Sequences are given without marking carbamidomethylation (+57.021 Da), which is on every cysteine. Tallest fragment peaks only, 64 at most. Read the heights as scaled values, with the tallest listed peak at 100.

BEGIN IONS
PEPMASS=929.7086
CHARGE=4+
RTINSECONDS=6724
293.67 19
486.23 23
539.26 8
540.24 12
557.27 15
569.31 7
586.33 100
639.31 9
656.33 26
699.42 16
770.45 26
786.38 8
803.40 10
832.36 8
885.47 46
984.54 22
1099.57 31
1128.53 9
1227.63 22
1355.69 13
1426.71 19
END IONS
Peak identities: {"586.33": "y5", "293.67": "y5++", "699.42": "y6 +L", "770.45": "y7 +A", "885.47": "y8 +D", "984.54": "y9 +V", "1099.57": "y10 +D", "1227.63": "y11 +Q", "1355.69": "y12 +Q", "1426.71": "y13 +A", "486.23": "b5", "557.27": "b6 +A", "656.33": "b7 +V", "803.40": "b8 +F", "569.31": "y5-NH3", "539.26": "b6-H2O", "540.24": "b6-NH3", "639.31": "b7-NH3", "786.38": "b8-NH3", "1128.53": "b12-H2O"}
Possible identities:
1. SGQNVAVFGQASSGSQQSDLDLLAQQDVDALPQVSR (probable, 90%)
Modified residues: none | Chemical formula: C155H251N47O59 | Calculated mass: 3714.8085 Da | Precursor mass error: -0.9 ppm | Share of listed intensity explained: 98% | Source protein: Chitin-binding type-2 domain-containing protein (RvY_08196-1, A0A1D1V4Z1) | Position in protein: 247-282 | Order taken from the database: S1-V5, G9-L23, P32-R36

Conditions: Species in the dataset: Ramazzottius varieornatus and Hypsibius exemplaris. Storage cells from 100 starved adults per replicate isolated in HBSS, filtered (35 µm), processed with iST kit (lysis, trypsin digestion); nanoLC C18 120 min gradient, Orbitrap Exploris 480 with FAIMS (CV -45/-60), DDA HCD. Recorded for this sample: material: storage cells; treatment: starved 48 h. The peptides result from digestion with trypsin. The instrument was Orbitrap Exploris 480, and the fragmentation method was HCD.